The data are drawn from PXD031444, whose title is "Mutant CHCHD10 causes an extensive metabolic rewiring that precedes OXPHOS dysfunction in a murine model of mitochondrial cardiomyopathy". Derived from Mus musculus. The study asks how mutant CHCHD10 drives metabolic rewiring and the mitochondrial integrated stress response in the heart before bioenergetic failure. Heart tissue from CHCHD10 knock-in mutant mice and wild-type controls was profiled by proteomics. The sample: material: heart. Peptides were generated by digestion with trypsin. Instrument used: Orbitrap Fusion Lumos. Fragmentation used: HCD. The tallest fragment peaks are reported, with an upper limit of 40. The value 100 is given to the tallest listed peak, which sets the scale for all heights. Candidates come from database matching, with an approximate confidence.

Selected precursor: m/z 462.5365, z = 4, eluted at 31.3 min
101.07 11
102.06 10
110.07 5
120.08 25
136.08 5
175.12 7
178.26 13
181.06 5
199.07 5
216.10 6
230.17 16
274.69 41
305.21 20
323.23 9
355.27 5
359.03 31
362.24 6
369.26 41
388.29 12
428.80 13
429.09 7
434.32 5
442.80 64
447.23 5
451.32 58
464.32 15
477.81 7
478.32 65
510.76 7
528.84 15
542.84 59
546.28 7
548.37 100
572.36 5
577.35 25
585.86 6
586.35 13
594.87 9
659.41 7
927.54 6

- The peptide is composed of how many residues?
  The peptide has 8 residues.

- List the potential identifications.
  [+304.2071]-K[+304.2071]FAESQPK[+304.2071]
Posterior probability: 0.99

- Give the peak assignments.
  451.32 = y(1) | 548.37 = y(2) | 274.69 = y(2)²⁺ | 369.26 = b(1)²⁺ | 442.80 = b(2)²⁺ | 478.32 = b(3)²⁺ | 542.84 = b(4)²⁺ | 586.35 = b(5)²⁺ | 659.41 = y(3)-NH3 | 577.35 = b(5)-H2O²⁺ | 216.10 = int SQ | 101.07 = imm Q | 102.06 = imm E | 120.08 = imm F | 305.21 = whole tag

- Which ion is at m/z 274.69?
  mz=274.69; ion=y(2)²⁺; description=the last 2 residues (PK), charge 2+